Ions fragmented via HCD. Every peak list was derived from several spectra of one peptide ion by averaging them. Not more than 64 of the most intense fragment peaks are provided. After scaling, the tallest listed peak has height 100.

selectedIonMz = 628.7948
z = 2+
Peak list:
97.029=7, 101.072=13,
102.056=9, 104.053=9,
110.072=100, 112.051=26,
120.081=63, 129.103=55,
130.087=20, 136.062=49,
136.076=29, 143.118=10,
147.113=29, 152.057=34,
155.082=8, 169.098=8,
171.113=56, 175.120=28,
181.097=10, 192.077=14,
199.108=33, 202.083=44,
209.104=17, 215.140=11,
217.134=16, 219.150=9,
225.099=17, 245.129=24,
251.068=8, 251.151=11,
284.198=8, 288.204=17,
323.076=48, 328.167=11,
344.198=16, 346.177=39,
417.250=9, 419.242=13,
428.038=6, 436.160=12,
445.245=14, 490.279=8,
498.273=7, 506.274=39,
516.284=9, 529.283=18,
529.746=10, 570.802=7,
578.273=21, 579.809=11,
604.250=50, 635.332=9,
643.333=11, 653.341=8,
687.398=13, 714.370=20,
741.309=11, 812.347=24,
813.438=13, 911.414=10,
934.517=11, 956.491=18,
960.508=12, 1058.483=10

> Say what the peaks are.
y2+ +H[Phospho]S 323.076, y3+ +L 436.160, y5+ +PA 604.250, y6+ +H 741.309, y7+ +A 812.347, y8+ +V 911.414, y9+ +F 1058.483, y9++ 529.746, y10++ +P 578.273, b2+ +TP 199.108, b3+ +F 346.177, b4+ +V 445.245, b5+ +A 516.284, b6+ +H 653.341, b9+ +PAL 934.517, b2-H2O+ 181.097, b3-H2O+ 328.167, b5-H2O+ 498.273, b6-H2O+ 635.332, a2+ 171.113, a4+ 417.250, prec-H3PO4++ 579.809, internal PA 169.098, internal AH 209.104, internal PF-CO 217.134, internal PF 245.129, internal PFV 344.198, internal HPAL 419.242, immonium H 110.072, immonium F 120.081

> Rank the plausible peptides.
TPFVAHPALH[Phospho]S [almost certain, 99%]

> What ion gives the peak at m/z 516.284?
The peak at m/z 516.284 is b5+: the first 5 residues (TPFVA), charge 1+.